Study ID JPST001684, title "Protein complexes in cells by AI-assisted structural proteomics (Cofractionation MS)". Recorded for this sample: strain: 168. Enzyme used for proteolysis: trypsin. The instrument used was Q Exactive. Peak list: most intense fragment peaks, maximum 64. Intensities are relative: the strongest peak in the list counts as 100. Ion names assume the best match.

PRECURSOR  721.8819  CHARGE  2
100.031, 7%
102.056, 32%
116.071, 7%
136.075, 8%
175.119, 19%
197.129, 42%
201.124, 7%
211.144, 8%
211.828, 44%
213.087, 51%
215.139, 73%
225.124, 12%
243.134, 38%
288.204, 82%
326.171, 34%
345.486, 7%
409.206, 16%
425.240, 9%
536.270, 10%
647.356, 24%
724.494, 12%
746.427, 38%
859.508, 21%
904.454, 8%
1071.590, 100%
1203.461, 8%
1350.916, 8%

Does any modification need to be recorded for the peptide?
Modifications to report: none.

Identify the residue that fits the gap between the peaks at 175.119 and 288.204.
That is a gap of 113.085, so it matches leucine or isoleucine (L/I) (residue mass 113.084).

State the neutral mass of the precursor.
First m/z − 1.00728, then × 2: 1441.749 Da.

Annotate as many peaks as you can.
102.056	a1
175.119	y1
213.087	internal-PD
215.139	a2
225.124	b2-18
243.134	b2
288.204	y2
326.171	internal-PDI
425.240	internal-PDIV
647.356	y5
746.427	y6
859.508	y7
1071.590	y9

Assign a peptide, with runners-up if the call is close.
  ELEPDIVLMDIR [99%]

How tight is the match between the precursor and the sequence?
Computed m/z 721.8816, giving +0.4 ppm error.

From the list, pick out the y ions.
y1, y2, y5, y6, y7 and y9.